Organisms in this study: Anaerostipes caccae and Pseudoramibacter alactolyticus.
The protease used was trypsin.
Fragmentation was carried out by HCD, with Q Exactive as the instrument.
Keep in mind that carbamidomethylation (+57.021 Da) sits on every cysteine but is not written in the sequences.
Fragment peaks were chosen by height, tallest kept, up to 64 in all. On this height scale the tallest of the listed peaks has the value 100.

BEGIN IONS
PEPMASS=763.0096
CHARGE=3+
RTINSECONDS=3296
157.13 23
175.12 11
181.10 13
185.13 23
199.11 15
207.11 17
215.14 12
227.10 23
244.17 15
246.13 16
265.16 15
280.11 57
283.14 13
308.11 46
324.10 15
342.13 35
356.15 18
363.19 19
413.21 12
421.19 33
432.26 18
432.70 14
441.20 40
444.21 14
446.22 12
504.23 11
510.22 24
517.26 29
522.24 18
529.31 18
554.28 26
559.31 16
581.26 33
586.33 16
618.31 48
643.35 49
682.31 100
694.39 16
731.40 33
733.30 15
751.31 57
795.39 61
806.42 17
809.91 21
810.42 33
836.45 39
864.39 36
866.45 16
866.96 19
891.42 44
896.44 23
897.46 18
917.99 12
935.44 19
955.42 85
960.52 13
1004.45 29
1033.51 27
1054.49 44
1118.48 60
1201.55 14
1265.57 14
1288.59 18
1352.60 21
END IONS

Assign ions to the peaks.
682.31 → y6
955.42 → y8
795.39 → y7
1118.48 → y9
751.31 → b7
280.11 → a2
618.31 → y6-CH4SO
308.11 → b2
891.42 → y8-CH4SO
1054.49 → y9-CH4SO
864.39 → b8
581.26 → y5
421.19 → b3
1004.45 → b10-H2O
517.26 → y5-CH4SO
510.22 → y4
185.13 → int(IA)
157.13 → int(IA-CO)
363.19 → y3
935.44 → b9
1288.59 → y11-CH4SO
522.24 → b4
733.30 → b7-H2O
324.10 → int(YC)
1265.57 → y10
1201.55 → y10-CH4SO
446.22 → y4-CH4SO
215.14 → int(IT)
504.23 → b4-H2O

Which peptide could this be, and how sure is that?
  CFITN[+0.9840]GGIASFYCITAM[+15.9949]TDK (0.95)

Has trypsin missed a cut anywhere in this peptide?
None.